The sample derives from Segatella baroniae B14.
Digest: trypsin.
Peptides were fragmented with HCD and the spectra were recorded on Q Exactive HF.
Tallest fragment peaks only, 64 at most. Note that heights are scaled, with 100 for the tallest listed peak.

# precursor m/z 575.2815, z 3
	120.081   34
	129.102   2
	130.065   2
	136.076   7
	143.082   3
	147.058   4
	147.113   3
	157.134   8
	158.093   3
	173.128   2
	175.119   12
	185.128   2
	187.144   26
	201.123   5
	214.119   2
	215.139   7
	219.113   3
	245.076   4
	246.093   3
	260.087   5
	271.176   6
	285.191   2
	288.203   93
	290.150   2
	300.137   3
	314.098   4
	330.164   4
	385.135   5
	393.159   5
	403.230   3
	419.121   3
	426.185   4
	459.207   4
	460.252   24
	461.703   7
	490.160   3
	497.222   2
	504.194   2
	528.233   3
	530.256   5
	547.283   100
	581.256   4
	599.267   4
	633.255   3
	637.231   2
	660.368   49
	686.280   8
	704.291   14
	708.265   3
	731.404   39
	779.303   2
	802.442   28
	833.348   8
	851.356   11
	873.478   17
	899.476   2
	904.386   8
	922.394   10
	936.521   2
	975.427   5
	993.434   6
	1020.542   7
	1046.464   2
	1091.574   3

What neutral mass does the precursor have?
From (m/z − 1.00728) × 3 we get 1722.823 Da.

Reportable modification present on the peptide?
Yes, it bears propionamide on C5.

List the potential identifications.
TLDEC[+71.0371]AFAAAISGDLR [fairly high]

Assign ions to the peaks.
- 547.283: y5+
- 288.203: y2+
- 660.368: y6+
- 731.404: y7+
- 120.081: imm(F)
- 802.442: y8+
- 187.144: a2+
- 460.252: y4+
- 873.478: y9+
- 704.291: b6+
- 175.119: y1+
- 851.356: b7+
- 922.394: b8+
- 904.386: b8-H2O+
- 157.134: internal-AI-CO
- 686.280: b6-H2O+
- 833.348: b7-H2O+
- 215.139: b2+
- 1020.542: y10+
- 271.176: y2-NH3+
- 993.434: b9+
- 530.256: y5-NH3+
- 393.159: internal-C[+71.0371]AF
- 975.427: b9-H2O+
- 201.123: internal-IS
- 260.087: internal-SGD
- 245.076: internal-DE
- 459.207: b4+
- 330.164: b3+
- 419.121: internal-DEC[+71.0371]
- 143.082: internal-AA
- 158.093: y1-NH3+
- 633.255: b5+
- 246.093: internal-C[+71.0371]A
- 403.230: y3+
- 1091.574: y11+
- 219.113: internal-AF
- 490.160: internal-DEC[+71.0371]A
- 173.128: internal-IS-CO
- 1046.464: b10-H2O+
- 185.128: internal-AI
- 214.119: internal-AAA
- 290.150: internal-AFA